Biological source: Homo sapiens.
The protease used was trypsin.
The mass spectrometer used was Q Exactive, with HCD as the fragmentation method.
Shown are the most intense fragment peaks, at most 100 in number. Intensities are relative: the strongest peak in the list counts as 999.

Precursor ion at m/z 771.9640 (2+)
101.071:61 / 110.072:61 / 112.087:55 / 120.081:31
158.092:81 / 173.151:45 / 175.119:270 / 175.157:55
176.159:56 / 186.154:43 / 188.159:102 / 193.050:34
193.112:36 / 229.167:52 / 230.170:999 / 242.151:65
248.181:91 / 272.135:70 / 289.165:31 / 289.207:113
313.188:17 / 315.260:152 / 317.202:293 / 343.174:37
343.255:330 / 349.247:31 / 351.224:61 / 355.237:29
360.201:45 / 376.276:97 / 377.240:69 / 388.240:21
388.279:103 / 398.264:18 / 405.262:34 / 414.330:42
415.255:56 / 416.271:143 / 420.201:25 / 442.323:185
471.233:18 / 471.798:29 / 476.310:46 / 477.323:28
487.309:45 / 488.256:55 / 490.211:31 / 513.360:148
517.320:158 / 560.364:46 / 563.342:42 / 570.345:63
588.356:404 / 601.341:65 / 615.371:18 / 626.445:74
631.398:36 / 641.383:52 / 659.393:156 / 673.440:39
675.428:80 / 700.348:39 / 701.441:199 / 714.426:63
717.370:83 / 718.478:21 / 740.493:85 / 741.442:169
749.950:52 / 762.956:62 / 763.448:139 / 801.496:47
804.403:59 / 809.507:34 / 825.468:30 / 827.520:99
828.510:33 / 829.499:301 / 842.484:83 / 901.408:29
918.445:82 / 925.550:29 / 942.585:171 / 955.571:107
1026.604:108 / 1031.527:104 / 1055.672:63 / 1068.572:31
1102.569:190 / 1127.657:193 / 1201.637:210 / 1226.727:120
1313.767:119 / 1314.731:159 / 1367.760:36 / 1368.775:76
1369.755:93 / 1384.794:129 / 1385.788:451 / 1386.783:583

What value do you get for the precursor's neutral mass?
The value is 1541.913 Da, the product of (m/z − 1.00728) and 2.

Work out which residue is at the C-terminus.
Residue: arginine (R).

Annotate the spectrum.
230.170 = intact tag, 588.356 = b4, 829.499 = b6, 317.202 = b1, 175.119 = y1, 701.441 = b5, 1127.657 = y10, 942.585 = b7, 517.320 = b3, 416.271 = b2, 763.448 = prec-NH3++, 1226.727 = y11, 289.207 = a1, 1026.604 = y9, 955.571 = y8, 388.279 = a2, 842.484 = y7, 158.092 = y1-NH3, 272.135 = y2-NH3, 601.341 = y5, 1055.672 = b8, 714.426 = y6, 570.345 = b4-H2O, 762.956 = prec-H2O++, 101.071 = imm(Q), 112.087 = imm(R-NH3), 488.256 = y4, 560.364 = a4, 360.201 = y3, 343.174 = y3-NH3, 289.165 = y2, 825.468 = y7-NH3, 925.550 = b7-NH3, 355.237 = internal-LQL, 471.233 = y4-NH3, 398.264 = b2-H2O, 313.188 = internal-ALQ

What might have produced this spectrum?
(tmt)-SVTALQLLQANR
ID confidence: firm

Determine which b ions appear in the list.
b1, b2, b3, b4, b5, b6, b7 and b8.